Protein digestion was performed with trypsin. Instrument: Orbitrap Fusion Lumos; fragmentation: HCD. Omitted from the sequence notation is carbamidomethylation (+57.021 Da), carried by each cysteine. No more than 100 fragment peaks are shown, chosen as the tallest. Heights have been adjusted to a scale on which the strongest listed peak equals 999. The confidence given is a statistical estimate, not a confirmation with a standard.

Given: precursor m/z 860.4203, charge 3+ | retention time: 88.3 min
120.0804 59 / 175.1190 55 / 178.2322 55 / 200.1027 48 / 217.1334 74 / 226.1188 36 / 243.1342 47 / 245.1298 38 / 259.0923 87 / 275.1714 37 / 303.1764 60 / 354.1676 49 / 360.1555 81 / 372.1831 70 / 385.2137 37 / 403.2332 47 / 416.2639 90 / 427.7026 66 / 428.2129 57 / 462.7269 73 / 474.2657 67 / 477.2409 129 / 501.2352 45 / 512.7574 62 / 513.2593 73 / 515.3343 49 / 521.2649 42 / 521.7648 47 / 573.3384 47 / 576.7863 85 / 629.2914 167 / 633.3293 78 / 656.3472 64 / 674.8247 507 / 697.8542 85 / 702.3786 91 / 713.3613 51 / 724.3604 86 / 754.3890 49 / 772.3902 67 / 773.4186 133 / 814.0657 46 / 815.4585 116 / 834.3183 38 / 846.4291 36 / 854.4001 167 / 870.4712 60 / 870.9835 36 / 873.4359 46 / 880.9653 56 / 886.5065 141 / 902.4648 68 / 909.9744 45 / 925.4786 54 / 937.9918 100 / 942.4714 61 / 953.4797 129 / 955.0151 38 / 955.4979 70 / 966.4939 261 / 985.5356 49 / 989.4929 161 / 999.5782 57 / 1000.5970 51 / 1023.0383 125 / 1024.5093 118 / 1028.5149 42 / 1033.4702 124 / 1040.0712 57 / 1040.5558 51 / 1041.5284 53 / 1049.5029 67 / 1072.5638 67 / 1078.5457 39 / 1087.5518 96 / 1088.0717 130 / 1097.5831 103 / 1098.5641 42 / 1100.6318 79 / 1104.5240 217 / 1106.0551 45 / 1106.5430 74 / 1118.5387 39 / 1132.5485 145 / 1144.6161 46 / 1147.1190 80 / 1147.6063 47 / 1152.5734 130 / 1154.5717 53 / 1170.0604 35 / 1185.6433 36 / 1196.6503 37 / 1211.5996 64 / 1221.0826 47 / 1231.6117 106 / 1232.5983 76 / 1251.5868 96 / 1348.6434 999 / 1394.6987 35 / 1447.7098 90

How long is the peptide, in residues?
Length: 22 residues.

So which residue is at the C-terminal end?
Arginine, R.

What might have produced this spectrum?
EEIFGPVTCVVPFDSEEEVIQR, near certain, 99%

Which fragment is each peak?
y1 (175.1190); y2 (303.1764); y3 (416.2639); y4 (515.3343); y6 (773.4186); y7 (902.4648); y8 (989.4929); y9 (1104.5240); y10 (1251.5868); y11 (1348.6434); y11++ (674.8247); y12 (1447.7098); y12++ (724.3604); b2 (259.0923); b3 (372.1831); b7 (772.3902); b8 (873.4359); b9 (1033.4702); b10 (1132.5485); b11 (1231.6117); y20-NH3++ (1152.5734); b3-H2O (354.1676); b4-H2O (501.2352); b7-H2O (754.3890); internal-PF-CO (217.1334); internal-EI (243.1342); internal-PF (245.1298); internal-PFD (360.1555); internal-PVTCVV (656.3472); F immonium (120.0804)

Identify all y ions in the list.
y1, y2, y3, y4, y6, y7, y8, y9, y10, y11 and y12.